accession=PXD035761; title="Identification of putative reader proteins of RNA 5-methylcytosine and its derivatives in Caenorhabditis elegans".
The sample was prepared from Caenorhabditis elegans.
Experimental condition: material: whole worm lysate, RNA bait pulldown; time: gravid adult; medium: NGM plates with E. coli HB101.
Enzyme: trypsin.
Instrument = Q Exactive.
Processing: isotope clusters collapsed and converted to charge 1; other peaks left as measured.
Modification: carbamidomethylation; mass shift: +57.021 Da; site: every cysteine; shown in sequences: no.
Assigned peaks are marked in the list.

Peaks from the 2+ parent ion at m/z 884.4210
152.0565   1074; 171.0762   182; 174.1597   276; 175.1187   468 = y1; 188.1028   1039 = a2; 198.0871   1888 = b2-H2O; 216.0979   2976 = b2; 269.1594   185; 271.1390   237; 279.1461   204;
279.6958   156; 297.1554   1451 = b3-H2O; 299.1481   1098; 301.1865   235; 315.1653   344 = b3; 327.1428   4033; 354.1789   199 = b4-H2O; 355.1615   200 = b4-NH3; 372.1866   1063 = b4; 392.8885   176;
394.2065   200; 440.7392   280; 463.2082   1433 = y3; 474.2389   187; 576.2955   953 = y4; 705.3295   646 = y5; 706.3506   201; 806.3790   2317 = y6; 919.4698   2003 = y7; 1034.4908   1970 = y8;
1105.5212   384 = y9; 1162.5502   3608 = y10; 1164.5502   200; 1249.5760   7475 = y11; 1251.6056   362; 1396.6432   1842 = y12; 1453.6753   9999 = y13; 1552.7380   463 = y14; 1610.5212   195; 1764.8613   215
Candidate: NTVGFSGADLTEICQR
Match confidence: 0.99
PTMs: only the fixed ones; Calculated mass: 1766.8257 Da; Mass error: +1.0 ppm; Explained intensity: 82%; Backbone bonds with an ion: 13 of 15; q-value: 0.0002; Order not fixed by the main ion series: N1-T2, C14-Q15